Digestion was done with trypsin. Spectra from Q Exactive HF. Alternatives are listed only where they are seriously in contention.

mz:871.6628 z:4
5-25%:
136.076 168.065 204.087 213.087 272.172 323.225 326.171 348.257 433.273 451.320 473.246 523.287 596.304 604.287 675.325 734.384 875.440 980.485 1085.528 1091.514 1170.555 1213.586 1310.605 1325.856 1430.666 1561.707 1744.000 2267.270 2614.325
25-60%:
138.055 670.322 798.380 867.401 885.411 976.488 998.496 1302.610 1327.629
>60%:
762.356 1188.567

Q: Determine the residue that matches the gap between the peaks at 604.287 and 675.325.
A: Peak-to-peak difference 71.038; matches alanine (A), residue mass 71.037.

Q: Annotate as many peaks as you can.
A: 272.17 = y2 +PR | 473.25 = y4 +SN | 604.29 = y5 +M | 675.33 = y6 +A | 762.36 = y7 +S | 875.44 = y8 +L | 976.49 = y9 +T | 1091.51 = y10 +D | 1188.57 = y11 +P | 1302.61 = y12 +N | 1430.67 = y13 +Q | 1561.71 = y14 +M | 523.29 = b2 +[TMTpro]-SM | 670.32 = b3 +M[Oxidation] | 798.38 = b4 +Q | 885.41 = b5 +S | 998.50 = b6 +L | 1085.53 = b7 +S | 1213.59 = b8 +Q | 1327.63 = b9 +N | 1170.56 = y11-H2O | 734.38 = b4-CH4SO | 980.49 = b6-H2O | 1310.61 = b9-NH3 | 867.40 = precursor-NH3(4+) | 213.09 = internal PD | 326.17 = internal PDL | 596.30 = internal PDLAAQ

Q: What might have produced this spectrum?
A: [TMTpro]-SMM[Oxidation]QSLSQNPDLAAQMQNPDTLSAMSNPR, probability 0.95

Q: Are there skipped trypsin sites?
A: Zero.

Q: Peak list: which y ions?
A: y2, y4, y5, y6, y7, y8, y9, y10, y11, y12, y13 and y14.

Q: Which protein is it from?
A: Ubiquilin 1, isoform CRA_b (Ubqln1, A6KAL1), residues 396 to 424.

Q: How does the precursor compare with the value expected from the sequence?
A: With a calculated m/z of 871.6629, the error comes to -0.1 ppm.